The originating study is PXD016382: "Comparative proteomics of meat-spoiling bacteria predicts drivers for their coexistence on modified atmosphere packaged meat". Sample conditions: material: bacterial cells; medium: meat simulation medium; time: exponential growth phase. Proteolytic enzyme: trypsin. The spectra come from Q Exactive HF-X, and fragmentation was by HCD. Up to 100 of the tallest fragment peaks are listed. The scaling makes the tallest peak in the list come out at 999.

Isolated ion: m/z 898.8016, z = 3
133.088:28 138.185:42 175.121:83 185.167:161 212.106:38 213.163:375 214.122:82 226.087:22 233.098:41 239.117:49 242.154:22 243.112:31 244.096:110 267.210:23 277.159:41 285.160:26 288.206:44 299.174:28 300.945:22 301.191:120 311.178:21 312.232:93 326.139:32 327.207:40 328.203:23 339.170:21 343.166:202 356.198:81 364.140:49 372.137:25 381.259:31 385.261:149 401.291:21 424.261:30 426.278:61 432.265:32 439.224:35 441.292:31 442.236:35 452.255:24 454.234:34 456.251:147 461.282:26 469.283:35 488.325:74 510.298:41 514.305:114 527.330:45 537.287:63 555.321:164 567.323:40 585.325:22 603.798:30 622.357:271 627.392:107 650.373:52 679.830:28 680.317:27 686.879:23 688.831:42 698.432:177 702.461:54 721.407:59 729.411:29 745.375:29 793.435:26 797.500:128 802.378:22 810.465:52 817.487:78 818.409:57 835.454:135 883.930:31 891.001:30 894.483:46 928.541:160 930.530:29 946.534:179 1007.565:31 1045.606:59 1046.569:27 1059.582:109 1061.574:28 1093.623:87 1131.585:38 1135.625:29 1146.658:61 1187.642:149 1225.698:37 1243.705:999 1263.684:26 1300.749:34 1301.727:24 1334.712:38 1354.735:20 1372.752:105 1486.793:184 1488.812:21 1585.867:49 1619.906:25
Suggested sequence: THQGIIANPNC(cam)STIQMMVALEPIR (prob. 0.99)
Mods: carbamidomethylation on C11 | Formula: C114H192N34O35S3 | Calculated mass: 2693.3451 Da | Share of listed intensity explained: 25% | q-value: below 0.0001 | Source protein: Aspartate-semialdehyde dehydrogenase (asd, A0AAW8R7L7) | Protein's organism: Carnobacterium divergens | Residues whose order the peaks leave open: T1-H2, Q3-I5, P9-C11, S12-I14
Marked peaks: y1 at 175.121 | b2 at 239.117 | y2 at 288.206 | internal QGI at 299.174 | internal PNC(cam) at 372.137 | y3 at 385.261 | y4 at 514.305 | b5 at 537.287 | y10-H2O++ at 585.325 | b11++ at 603.798 | y5 at 627.392 | b6 at 650.373 | b13-H2O++ at 688.831 | y6 at 698.432 | b7 at 721.407 | b14-H2O++ at 745.375 | y7 at 797.500 | b15++ at 818.409 | b8 at 835.454 | b16++ at 883.930 | y8 at 928.541 | y9 at 1059.582 | y10 at 1187.642 | y13 at 1488.812
Probably mixed in: VLVNEPTVEDTISILR (2+, m/z 899.51): b2 at 213.163 | b3 at 312.232 | y3 at 401.291 | b4 at 426.278 | y4 at 488.325 | b5 at 555.321 | y6 at 702.461 | y7 at 817.487 | y8 at 946.534 | y9 at 1045.606 | y10 at 1146.658 | y11 at 1243.705 | y12 at 1372.752 | y13 at 1486.793 | y14 at 1585.867